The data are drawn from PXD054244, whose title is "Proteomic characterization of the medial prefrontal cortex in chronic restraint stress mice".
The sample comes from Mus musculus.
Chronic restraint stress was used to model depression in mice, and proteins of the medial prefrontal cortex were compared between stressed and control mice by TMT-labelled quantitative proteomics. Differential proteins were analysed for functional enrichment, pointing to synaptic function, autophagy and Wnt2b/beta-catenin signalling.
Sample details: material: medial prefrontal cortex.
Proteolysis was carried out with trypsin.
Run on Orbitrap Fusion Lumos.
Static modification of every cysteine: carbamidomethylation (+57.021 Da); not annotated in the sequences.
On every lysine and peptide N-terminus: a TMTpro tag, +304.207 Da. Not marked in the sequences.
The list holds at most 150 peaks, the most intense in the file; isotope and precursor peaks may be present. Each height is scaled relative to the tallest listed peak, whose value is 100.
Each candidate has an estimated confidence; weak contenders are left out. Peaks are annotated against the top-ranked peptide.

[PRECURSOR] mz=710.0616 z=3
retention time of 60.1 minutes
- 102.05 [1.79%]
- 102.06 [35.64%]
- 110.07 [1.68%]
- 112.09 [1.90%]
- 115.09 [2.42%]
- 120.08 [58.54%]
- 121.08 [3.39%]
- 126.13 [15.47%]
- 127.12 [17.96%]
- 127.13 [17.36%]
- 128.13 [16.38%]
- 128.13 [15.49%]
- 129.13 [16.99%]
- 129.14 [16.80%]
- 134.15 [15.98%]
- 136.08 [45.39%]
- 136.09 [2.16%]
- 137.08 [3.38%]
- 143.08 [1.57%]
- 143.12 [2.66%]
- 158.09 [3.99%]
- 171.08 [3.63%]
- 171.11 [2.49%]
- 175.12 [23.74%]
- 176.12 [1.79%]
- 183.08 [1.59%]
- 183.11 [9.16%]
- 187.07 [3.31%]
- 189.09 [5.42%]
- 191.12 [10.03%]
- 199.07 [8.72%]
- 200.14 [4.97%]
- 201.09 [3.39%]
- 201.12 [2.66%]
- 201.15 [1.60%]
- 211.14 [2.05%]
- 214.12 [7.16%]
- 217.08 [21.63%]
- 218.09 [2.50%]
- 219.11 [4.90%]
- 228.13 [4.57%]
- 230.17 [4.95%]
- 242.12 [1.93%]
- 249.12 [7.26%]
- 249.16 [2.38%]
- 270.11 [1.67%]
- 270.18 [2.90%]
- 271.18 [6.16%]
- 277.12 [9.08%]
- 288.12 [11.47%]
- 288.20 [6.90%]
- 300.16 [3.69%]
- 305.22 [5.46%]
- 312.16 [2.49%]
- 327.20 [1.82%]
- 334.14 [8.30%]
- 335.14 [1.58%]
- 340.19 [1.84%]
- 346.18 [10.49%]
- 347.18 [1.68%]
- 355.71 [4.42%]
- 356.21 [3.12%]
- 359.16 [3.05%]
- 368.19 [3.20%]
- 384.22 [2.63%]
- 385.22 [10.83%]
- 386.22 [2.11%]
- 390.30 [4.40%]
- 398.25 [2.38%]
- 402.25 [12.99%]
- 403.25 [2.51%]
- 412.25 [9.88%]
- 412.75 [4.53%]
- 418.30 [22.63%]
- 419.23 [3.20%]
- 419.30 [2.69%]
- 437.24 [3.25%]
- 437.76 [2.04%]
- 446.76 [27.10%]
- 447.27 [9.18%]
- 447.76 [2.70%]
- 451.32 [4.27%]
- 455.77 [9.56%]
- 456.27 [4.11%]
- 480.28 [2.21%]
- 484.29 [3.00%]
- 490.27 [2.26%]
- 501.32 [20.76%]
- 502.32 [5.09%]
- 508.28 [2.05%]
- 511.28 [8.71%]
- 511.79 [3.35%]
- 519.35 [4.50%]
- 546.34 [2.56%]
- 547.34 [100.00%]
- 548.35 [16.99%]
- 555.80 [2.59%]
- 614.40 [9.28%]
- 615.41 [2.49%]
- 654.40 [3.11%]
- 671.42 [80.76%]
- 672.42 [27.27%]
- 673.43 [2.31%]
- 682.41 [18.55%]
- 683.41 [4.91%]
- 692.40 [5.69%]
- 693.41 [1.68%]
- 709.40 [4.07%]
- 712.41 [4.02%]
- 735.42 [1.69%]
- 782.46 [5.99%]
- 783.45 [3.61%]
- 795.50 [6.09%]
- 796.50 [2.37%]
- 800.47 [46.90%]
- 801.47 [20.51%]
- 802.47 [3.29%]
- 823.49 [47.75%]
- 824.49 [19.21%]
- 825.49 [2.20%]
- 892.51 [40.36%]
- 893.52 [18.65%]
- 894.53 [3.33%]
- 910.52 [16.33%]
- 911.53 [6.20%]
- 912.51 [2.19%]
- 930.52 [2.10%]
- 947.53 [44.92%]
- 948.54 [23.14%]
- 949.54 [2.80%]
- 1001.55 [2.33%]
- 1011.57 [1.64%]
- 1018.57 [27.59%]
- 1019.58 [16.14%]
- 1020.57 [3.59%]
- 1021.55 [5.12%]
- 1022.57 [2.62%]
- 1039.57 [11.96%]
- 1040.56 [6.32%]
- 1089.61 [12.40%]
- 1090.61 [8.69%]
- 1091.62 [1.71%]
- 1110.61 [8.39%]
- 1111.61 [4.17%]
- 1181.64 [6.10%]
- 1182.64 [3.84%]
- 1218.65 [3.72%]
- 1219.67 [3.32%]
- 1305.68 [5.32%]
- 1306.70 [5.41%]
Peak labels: 175.12 -> y1 +R, 288.20 -> y2 +L, 402.25 -> y3 +N, 501.32 -> y4 +V, 614.40 -> y5 +L, 671.42 -> y6 +G, 800.47 -> y7 +E, 947.53 -> y8 +F, 1018.57 -> y9 +A, 1089.61 -> y10 +A, 1218.65 -> y11 +E, 1305.68 -> y12 +S, 418.30 -> b1 +L, 547.34 -> b2 +E, 823.49 -> b4 +YI, 910.52 -> b5 +S, 1039.57 -> b6 +E, 1110.61 -> b7 +A, 1181.64 -> b8 +A, 158.09 -> y1-NH3, 271.18 -> y2-NH3, 385.22 -> y3-NH3, 484.29 -> y4-NH3, 654.40 -> y6-NH3, 782.46 -> y7-H2O, 1001.55 -> y9-NH3, 692.40 -> b3-H2O, 892.51 -> b5-H2O, 1021.55 -> b6-H2O, 390.30 -> a1, 519.35 -> a2, 682.41 -> a3, 795.50 -> a4, 1011.57 -> a6, 115.09 -> AA-CO internal, 143.08 -> AA internal, 143.12 -> GL-CO internal, 171.11 -> GL internal, 183.08 -> EA-H2O internal, 183.11 -> IS-H2O internal, 187.07 -> EG internal, 189.09 -> SE-CO internal, 191.12 -> AF-CO internal, 199.07 -> SE-H2O internal, 200.14 -> NL-CO internal, 201.09 -> EA internal, 201.12 -> IS internal, 214.12 -> VN internal, 217.08 -> SE internal, 219.11 -> AF internal, 228.13 -> NL internal, 249.12 -> FE-CO internal, 270.11 -> SEA-H2O internal, 270.18 -> GLV internal, 277.12 -> FE internal, 288.12 -> SEA internal, 300.16 -> EGL internal, 327.20 -> LVN internal, 334.14 -> FEG internal, 359.16 -> SEAA internal, 384.22 -> GLVN internal, 102.06 -> imm(E), 112.09 -> imm(R-NH3), 120.08 -> imm(F), 136.08 -> imm(Y), 305.22 -> tag ion, 126.13 -> reporter, 127.12 -> reporter, 127.13 -> reporter, 128.13 -> reporter, 128.13 -> reporter, 129.13 -> reporter, 129.14 -> reporter, 134.15 -> reporter, 121.08 -> imm(F) isotope, 137.08 -> imm(Y) isotope, 176.12 -> y1 isotope, 201.15 -> NL-CO internal isotope, 218.09 -> SE internal isotope, 335.14 -> FEG internal isotope, 386.22 -> y3-NH3 isotope, 403.25 -> y3 isotope, 419.30 -> b1 isotope, 502.32 -> y4 isotope, 548.35 -> b2 isotope, 615.41 -> y5 isotope, 672.42 -> y6 isotope, 673.43 -> y6 2nd isotope, 683.41 -> a3 isotope, 693.41 -> b3-H2O isotope, 783.45 -> y7-H2O isotope, 796.50 -> a4 isotope, 801.47 -> y7 isotope, 802.47 -> y7 2nd isotope, 824.49 -> b4 isotope, 825.49 -> b4 2nd isotope, 893.52 -> b5-H2O isotope, 894.53 -> b5-H2O 2nd isotope, 911.53 -> b5 isotope, 948.54 -> y8 isotope, 949.54 -> y8 2nd isotope, 1019.58 -> y9 isotope, 1020.57 -> y9 2nd isotope, 1040.56 -> b6 isotope, 1090.61 -> y10 isotope, 1091.62 -> y10 2nd isotope, 1111.61 -> b7 isotope, 1182.64 -> b8 isotope
Call: LEYISEAAFEGLVNLR, probability 99%
Modified residues: only the fixed ones; Elemental formula: C91[13C]7H155N21[15N]2O29; Error: +4.4 ppm; Intensity explained: 88%; Backbone bonds with an ion: 14 of 15; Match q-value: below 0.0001; Organism: Mus musculus; Order not shown by the fragments: Y3-I4